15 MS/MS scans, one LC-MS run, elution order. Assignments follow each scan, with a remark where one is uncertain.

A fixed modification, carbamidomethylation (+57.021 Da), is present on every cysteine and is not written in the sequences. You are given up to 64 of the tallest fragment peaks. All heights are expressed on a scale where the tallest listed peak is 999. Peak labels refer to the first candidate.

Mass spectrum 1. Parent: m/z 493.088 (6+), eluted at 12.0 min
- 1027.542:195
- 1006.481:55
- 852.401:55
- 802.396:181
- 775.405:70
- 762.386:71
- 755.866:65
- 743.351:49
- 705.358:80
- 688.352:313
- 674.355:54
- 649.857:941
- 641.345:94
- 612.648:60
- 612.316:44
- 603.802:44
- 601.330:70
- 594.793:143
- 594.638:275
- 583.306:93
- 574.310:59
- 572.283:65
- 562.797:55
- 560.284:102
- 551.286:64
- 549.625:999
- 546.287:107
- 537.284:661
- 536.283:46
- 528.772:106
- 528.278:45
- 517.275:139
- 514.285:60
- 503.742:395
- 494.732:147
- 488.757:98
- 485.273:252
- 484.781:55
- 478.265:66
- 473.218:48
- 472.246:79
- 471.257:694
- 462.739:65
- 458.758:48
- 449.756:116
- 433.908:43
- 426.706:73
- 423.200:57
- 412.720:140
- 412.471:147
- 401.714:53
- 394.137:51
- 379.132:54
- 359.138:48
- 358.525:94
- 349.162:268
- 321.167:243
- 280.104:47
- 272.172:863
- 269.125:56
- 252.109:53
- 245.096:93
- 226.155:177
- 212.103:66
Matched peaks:
| m/z | ion |
|---|---|
| 272.172 | y2 +PR |
| 572.283 | y6 |
| 488.757 | y9(2+) +PHR(+14.02) |
| 537.284 | y10(2+) +P |
| 358.525 | y10(3+) |
| 601.330 | y11(2+) +K |
| 649.857 | y12(2+) +P |
| 775.405 | y15(2+) +GGH |
| 517.275 | y15(3+) |
| 549.625 | y16(3+) +P |
| 583.306 | y17(3+) +T |
| 612.316 | y18(3+) +S |
| 245.096 | b2 +M(+15.99)P |
| 359.138 | b4 +GG |
| 852.401 | b10 |
| 426.706 | b10(2+) |
| 1006.481 | b12 +PG |
| 503.742 | b12(2+) |
| 560.284 | b13(2+) +L |
| 603.802 | b14(2+) +S |
| 528.278 | y10-H2O(2+) |
| 528.772 | y10-NH3(2+) |
| 641.345 | y12-NH3(2+) |
| 494.732 | b12-H2O(2+) |
| 594.793 | b14-H2O(2+) |
| 212.103 | int. PGG |
| 226.155 | int. PK |
| 252.109 | int. GGH |
| 269.125 | int. PGGG |
| 349.162 | int. PGGH |
| 423.200 | int. PGGGPG |
| 574.310 | int. PGGHPK |
| 612.648 | y18(3+) M+1 |
Rank 1: M(+15.99)PGGPKPGGGPGLSTPGGHPKPPHR(+14.02)GGGEPR (90%)
Modified residues: oxidation on M1 and methylation on R25; Elemental formula: C127H201N43O37S; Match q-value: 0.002; Measured neutral mass: 2952.484 Da; Order not shown by the fragments: M1-P2, P5-G10, P11-G12, G17-H19, P23-R25, G26-E29, P30-R31

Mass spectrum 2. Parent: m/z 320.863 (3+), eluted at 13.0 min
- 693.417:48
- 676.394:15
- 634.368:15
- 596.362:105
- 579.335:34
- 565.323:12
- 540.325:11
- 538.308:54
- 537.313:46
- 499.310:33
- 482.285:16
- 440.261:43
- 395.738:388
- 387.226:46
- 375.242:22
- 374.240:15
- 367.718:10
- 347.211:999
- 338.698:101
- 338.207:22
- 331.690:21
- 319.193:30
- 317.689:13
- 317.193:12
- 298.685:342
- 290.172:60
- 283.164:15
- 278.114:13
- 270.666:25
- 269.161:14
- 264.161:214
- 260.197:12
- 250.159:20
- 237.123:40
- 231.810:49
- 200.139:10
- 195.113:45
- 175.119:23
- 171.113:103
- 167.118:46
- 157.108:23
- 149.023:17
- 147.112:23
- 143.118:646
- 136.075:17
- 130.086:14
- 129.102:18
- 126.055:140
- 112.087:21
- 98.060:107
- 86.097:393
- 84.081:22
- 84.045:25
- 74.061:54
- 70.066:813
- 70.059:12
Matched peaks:
| m/z | ion |
|---|---|
| 175.119 | y1 +R |
| 499.310 | y4 +PR(+14.02)G |
| 250.159 | y4(2+) |
| 596.362 | y5 +P |
| 298.685 | y5(2+) |
| 693.417 | y6 +P |
| 347.211 | y6(2+) |
| 231.810 | y6(3+) |
| 395.738 | y7(2+) +P |
| 264.161 | y7(3+) |
| 171.113 | b2 +GL |
| 157.108 | y1-H2O |
| 482.285 | y4-NH3 |
| 579.335 | y5-NH3 |
| 290.172 | y5-NH3(2+) |
| 676.394 | y6-NH3 |
| 338.698 | y6-NH3(2+) |
| 387.226 | y7-NH3(2+) |
| 143.118 | a2 |
| 167.118 | int. PP-CO |
| 195.113 | int. PP |
| 70.066 | immonium P |
| 86.097 | immonium L/I |
| 112.087 | immonium R-NH3 |
Rank 1: GLPPPPR(+14.02)GR (85%) / something else (15%)
Modified residues: methylation on R7; Elemental formula: C43H73N15O10; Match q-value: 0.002; Measured neutral mass: 959.567 Da; Order not shown by the fragments: G1-L2, P6-G8

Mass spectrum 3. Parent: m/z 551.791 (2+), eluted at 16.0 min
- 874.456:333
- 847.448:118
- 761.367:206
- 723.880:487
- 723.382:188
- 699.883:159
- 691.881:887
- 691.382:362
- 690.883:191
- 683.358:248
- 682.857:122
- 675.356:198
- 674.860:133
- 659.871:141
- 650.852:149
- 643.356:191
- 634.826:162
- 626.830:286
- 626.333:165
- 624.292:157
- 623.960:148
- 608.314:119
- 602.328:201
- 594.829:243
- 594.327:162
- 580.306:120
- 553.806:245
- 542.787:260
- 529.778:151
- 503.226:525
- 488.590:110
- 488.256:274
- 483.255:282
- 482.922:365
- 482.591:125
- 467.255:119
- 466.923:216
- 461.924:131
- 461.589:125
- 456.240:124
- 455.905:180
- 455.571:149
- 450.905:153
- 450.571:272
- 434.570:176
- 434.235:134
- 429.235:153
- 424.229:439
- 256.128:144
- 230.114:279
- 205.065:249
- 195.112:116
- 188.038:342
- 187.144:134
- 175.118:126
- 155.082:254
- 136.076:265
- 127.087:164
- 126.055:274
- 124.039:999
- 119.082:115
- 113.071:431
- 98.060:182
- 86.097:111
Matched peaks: no assignments
Rank 1: none found
Measured neutral mass: 1101.567 Da

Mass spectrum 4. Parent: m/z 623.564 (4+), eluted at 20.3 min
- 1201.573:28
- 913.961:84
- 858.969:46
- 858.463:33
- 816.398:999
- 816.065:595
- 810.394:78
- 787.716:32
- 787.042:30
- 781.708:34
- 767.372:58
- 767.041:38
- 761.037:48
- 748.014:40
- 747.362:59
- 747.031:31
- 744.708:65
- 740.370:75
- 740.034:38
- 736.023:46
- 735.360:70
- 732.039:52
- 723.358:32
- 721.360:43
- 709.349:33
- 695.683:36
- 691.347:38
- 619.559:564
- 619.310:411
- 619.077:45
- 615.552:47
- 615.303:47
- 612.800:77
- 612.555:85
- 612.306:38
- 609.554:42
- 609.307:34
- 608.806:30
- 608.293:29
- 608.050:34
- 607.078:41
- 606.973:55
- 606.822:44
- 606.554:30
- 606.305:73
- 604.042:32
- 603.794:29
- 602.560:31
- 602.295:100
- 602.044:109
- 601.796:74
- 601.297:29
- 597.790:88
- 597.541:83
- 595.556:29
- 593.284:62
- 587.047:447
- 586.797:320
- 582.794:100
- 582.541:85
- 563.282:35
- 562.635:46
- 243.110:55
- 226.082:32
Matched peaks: no assignments
Rank 1: no confident match
Measured neutral mass: 2490.227 Da

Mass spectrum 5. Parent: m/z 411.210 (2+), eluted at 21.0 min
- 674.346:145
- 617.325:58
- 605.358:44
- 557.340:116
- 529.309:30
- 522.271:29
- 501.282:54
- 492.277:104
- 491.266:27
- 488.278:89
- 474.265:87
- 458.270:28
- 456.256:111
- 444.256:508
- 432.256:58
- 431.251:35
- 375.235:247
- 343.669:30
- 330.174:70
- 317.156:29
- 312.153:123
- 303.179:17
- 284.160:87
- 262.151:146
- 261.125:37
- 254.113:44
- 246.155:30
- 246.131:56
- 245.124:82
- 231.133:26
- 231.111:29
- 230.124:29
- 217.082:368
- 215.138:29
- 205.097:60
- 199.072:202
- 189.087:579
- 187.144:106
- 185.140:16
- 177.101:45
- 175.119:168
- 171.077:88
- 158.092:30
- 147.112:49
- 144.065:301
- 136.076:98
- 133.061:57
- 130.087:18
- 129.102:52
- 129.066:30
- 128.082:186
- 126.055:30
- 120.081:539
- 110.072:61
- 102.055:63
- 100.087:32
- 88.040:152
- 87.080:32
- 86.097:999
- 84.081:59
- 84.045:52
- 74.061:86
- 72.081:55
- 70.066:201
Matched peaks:
| m/z | ion |
|---|---|
| 175.119 | y1 +R |
| 246.155 | y2 +A |
| 488.278 | y4 +EI |
| 617.325 | y5 +E |
| 674.346 | y6 +G |
| 205.097 | b2 +FG |
| 158.092 | y1-NH3 |
| 177.101 | a2 |
| 84.045 | immonium E-H2O |
| 86.097 | immonium L/I |
| 102.055 | immonium E |
| 120.081 | immonium F |
Rank 1: FGEEIAR (75%) / something else (25%)
Measured neutral mass: 820.405 Da

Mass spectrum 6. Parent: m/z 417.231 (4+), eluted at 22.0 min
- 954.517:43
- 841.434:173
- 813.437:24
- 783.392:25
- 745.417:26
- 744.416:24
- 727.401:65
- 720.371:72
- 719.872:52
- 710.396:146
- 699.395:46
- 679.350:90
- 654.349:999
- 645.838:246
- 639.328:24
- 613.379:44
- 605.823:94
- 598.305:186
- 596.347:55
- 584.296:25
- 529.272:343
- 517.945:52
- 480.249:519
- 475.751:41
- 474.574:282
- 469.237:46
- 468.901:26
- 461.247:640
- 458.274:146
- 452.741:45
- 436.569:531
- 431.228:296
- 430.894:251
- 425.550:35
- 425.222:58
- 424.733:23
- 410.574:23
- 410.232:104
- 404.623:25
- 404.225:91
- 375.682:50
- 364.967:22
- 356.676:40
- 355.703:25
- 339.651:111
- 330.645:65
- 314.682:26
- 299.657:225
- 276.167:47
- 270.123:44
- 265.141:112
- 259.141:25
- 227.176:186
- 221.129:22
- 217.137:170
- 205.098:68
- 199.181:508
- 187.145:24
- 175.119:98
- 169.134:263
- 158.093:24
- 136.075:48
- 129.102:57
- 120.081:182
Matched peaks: no assignments
Rank 1: none found
Measured neutral mass: 1664.895 Da

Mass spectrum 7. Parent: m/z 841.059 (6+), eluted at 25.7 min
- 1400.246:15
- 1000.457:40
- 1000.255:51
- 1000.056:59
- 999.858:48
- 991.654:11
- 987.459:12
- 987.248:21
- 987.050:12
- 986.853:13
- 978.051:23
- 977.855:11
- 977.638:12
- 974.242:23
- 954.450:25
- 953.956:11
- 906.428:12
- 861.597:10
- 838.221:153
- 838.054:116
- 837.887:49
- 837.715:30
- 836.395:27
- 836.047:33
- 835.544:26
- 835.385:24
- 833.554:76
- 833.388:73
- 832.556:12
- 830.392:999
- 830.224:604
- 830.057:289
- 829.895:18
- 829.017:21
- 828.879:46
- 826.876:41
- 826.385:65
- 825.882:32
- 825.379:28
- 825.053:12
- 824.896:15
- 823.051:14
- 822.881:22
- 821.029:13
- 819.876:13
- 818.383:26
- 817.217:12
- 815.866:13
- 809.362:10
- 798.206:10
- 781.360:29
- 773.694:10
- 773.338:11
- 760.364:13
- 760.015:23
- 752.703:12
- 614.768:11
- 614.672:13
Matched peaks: no assignments
Rank 1: unassigned
Measured neutral mass: 5040.310 Da

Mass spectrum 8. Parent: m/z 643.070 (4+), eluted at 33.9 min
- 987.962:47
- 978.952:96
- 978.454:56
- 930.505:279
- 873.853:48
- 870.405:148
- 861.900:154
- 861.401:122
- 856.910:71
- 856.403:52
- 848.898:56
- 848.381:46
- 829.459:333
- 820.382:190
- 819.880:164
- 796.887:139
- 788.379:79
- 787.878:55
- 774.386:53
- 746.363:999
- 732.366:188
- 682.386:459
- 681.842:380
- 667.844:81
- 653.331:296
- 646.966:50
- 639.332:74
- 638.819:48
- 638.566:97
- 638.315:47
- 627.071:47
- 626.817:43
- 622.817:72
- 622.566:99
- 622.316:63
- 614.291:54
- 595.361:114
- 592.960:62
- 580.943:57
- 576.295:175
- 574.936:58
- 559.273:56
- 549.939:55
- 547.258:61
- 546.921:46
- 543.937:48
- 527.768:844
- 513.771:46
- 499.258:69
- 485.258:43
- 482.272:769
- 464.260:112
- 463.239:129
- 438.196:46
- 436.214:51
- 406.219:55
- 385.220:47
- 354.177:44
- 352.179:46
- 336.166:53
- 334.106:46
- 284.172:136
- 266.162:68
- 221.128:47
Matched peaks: no assignments
Rank 1: no reliable match
Measured neutral mass: 2568.251 Da

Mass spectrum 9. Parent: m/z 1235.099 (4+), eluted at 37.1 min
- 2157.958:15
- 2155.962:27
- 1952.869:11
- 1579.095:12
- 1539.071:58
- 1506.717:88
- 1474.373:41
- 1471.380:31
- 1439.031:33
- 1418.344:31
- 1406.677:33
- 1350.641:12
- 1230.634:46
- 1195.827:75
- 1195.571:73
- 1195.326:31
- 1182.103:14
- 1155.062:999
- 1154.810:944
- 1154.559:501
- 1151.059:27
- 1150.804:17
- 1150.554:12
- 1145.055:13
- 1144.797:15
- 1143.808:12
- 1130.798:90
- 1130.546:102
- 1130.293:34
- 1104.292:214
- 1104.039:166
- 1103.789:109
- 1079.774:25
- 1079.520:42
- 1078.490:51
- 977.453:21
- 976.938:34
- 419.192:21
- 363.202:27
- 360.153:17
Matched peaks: no assignments
Rank 1: unknown
Measured neutral mass: 4936.367 Da

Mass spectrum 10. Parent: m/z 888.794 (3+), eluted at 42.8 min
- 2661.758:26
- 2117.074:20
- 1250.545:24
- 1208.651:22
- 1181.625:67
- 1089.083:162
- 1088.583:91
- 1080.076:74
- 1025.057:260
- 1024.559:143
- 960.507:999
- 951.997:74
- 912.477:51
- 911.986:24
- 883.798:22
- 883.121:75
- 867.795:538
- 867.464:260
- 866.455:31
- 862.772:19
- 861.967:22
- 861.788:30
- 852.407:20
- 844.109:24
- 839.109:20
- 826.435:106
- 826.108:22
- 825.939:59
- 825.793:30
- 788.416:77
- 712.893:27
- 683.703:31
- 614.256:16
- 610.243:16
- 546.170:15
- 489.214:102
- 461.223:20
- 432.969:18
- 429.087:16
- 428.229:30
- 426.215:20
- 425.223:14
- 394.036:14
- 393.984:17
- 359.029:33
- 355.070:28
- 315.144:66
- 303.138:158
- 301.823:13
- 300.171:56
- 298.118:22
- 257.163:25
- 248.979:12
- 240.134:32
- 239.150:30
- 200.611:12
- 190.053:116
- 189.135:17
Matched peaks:
| m/z | ion |
|---|---|
| 712.893 | y13(2+) |
| 825.939 | y15(2+) +PE |
| 911.986 | y17(2+) +TA |
| 960.507 | y18(2+) +P |
| 1024.559 | y19(2+) +K |
| 1088.583 | y20(2+) +Q |
| 1181.625 | y21(2+) +W |
| 190.053 | b1 +(+42.01)-M(+15.99) |
| 303.138 | b2 +L |
| 489.214 | b3 +W |
| 257.163 | y2-NH3 |
| 1208.651 | y11-NH3 |
| 951.997 | y18-NH3(2+) |
| 1080.076 | y20-NH3(2+) |
| 461.223 | a3 |
| 867.464 | p-CH4SO(3+) |
| 883.121 | p-NH3(3+) |
| 240.134 | int. APA |
| 300.171 | int. LW |
| 315.144 | int. WQ |
| 428.229 | int. LWQ |
| 826.435 | y15(2+) M+1 |
| 867.795 | p-CH4SO(3+) M+1 |
| 1025.057 | y19(2+) M+1 |
| 1089.083 | y20(2+) M+1 |
Rank 1: (+42.01)-M(+15.99)LWQKPTAPEQAPAPAR(+14.02)PYQGVR (50%) / (+42.01)-M(+15.99)LWQKPTAPEQAPAPARPYQGVR(+14.02) (40%)
Measured neutral mass: 2663.360 Da

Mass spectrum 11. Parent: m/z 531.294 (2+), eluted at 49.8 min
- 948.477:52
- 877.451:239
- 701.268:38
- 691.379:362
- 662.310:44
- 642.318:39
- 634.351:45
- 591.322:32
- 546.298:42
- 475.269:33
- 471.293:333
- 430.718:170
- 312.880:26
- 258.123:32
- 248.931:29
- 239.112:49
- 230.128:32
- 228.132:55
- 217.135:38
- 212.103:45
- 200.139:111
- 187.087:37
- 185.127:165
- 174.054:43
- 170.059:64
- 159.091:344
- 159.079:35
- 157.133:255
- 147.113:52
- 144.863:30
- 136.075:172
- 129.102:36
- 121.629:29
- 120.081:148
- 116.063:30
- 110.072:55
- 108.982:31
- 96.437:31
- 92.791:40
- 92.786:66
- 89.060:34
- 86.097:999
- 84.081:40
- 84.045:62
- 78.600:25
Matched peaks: no assignments
Rank 1: none found
Measured neutral mass: 1060.573 Da

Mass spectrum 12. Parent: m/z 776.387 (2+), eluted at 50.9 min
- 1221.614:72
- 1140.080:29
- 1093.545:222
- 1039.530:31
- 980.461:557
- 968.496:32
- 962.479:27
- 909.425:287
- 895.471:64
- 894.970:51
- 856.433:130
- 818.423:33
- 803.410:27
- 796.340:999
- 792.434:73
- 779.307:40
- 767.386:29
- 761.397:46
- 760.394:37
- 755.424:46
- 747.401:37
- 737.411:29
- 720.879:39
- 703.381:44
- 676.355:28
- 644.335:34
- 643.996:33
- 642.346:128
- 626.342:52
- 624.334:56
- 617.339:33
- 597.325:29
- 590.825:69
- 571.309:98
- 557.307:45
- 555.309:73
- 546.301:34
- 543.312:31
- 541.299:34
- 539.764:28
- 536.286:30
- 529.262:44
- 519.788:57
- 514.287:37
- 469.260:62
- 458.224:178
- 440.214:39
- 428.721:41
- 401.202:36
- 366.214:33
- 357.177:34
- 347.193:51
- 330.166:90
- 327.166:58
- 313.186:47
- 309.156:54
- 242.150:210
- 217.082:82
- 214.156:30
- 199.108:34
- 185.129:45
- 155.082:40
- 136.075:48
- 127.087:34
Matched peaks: no assignments
Rank 1: unknown
Measured neutral mass: 1550.759 Da
Some peaks fit a peptide that may have been co-isolated: TDIQIALPSGCYGR [z=2] - b2 217.082, b3 330.166, b4 458.224, b5 571.309, b6 642.346, y7 796.340, y8 909.425, y9 980.461, y10 1093.545

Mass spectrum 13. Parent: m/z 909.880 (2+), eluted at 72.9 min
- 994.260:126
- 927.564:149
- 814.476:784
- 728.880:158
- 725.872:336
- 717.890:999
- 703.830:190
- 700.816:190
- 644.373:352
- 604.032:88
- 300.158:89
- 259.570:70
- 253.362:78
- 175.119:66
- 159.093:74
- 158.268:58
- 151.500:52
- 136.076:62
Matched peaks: no assignments
Rank 1: no peptide assigned
Measured neutral mass: 1817.745 Da

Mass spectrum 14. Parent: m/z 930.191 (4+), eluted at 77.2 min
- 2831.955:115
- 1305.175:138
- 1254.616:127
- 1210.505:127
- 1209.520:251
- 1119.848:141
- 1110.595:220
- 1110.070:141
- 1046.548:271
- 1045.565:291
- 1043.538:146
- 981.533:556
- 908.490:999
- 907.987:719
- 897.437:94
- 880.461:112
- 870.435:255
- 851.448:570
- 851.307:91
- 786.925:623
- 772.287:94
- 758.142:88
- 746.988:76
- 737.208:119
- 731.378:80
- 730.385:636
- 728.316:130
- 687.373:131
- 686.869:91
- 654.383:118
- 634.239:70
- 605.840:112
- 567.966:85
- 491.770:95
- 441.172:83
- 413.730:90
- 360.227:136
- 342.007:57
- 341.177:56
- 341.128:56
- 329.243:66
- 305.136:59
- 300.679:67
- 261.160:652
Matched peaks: no assignments
Rank 1: unknown
Measured neutral mass: 3716.735 Da

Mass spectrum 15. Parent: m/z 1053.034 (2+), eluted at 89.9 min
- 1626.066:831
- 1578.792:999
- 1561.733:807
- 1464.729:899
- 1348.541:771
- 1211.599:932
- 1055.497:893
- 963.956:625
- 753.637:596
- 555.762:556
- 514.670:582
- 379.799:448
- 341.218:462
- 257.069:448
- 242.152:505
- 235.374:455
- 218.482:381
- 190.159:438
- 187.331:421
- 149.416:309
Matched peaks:
| m/z | ion |
|---|---|
| 1055.497 | y8 |
| 1211.599 | y10 +GV |
| 1464.729 | y13 +GPV |
| 1578.792 | y14 +N |
| 242.152 | b2 +QI |
| 341.218 | b3 +V |
| 1561.733 | y14-NH3 |
Rank 1: QIVWNGPVGVFEWEAFAR (90%)
Modified residues: none; Elemental formula: C101H141N25O25; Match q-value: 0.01; Measured neutral mass: 2104.053 Da; Order not shown by the fragments: Q1-I2, G6-V8, G9-V10, F11-R18

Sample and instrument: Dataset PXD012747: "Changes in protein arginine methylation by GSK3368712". The biological source of the sample is Homo sapiens. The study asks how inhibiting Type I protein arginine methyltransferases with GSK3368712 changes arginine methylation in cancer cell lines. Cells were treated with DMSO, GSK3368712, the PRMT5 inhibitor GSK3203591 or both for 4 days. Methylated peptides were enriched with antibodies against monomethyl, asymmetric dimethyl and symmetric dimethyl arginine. Enzyme: trypsin. The peptide ions were fragmented by HCD.